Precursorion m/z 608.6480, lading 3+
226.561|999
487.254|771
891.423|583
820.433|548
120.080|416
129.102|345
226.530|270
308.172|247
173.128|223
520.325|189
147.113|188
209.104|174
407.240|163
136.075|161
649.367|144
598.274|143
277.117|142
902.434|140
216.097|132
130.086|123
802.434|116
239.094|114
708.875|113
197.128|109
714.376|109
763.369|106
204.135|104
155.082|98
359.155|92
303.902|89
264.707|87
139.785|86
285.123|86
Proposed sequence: AHVVLENGIGAFEPGEGK (secure, 99%)
PTMs: none
Chemical formula: C81H126N22O26
Monoisotopic mass: 1822.9214 Da
Intensity explained: 60%
Cleavages seen: 11 of 17
Protein: Glutathione S-transferase C-terminal-like protein (FOMPIDRAFT_160129, S8ENV8)
Neutral mass: 1822.922 Da
Order taken from the database: A1-H2, N7-G8, G10-A11, F12-E13, P14-E16
Peak labels: 147.113 (y1 +K), 204.135 (y2 +G), 487.254 (y5 +PGE), 763.369 (y7 +FE), 891.423 (y9 +GA), 209.104 (b2 +AH), 308.172 (b3 +V), 407.240 (b4 +V), 520.325 (b5 +L), 649.367 (b6 +E), 820.433 (b8 +NG), 129.102 (y1-H2O), 130.086 (y1-NH3), 708.875 (b14-H2O²⁺), 155.082 (int(PG)), 277.117 (int(FE)), 120.080 (imm. F)

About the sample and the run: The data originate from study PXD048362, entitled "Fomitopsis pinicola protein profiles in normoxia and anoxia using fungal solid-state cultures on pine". Source species: Fomitopsis pinicola. Proteins were subjected to digestion with trypsin. Which instrument? Orbitrap Exploris 480.